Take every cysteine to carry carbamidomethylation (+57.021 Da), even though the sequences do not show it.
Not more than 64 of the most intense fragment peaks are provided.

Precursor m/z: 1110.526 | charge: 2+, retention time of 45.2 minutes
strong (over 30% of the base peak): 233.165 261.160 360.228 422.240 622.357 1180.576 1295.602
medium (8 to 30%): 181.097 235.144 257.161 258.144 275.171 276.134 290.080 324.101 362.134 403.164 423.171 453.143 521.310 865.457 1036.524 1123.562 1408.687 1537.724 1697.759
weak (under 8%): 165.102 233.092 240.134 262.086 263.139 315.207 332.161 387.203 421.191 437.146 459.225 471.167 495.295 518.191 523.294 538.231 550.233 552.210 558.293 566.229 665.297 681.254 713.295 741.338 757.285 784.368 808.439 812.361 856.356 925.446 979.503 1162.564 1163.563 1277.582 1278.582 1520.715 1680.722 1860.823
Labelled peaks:
233.17 a2+
235.14 int(VY-CO)
257.16 y2-H2O+
258.14 y2-NH3+
261.16 b2+
262.09 int(CE-CO)
263.14 int(VY)
275.17 y2+
276.13 int(FQ)
290.08 int(CE)
324.10 int(YC)
360.23 b3+
387.20 int(WTV)
403.16 int(CEI)
422.24 y3+
423.17 int(VYC)
453.14 int(YCE)
495.30 a4+
518.19 int(CEID)
521.31 y4+
523.29 b4+
552.21 int(VYCE)
566.23 int(YCEI)
622.36 y5+
784.37 a6+
808.44 y6+
812.36 b6+
865.46 y7+
925.45 b7+
979.50 y8+
1036.52 y9+
1123.56 y10+
1162.56 y11-H2O+
1163.56 y11-H2O+ iso1
1180.58 y11+
1277.58 y12-H2O+
1278.58 y12-NH3+
1295.60 y12+
1408.69 y13+
1520.72 y14-NH3+
1537.72 y14+
1680.72 y15-NH3+
1697.76 y15+
1860.82 y16+
First choice: FLVYCEIDGSGNGWTVFQK (confidence 99%)
Modified residues: only the fixed ones | Monoisotopic mass: 2219.0357 Da | Explained intensity: 88% | Protein: Fibrinogen gamma chain (FGG, A0A8D1JIK3) | Protein's organism: Sus scrofa | Precursor neutral mass: 2219.037 Da

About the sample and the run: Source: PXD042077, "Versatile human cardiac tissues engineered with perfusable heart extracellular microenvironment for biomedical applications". Derived from Sus scrofa domesticus. Sample details: material: decellularized heart extracellular matrix hydrogel. Cleaved with trypsin. Precursors were fragmented using HCD; instrument: Q Exactive HF.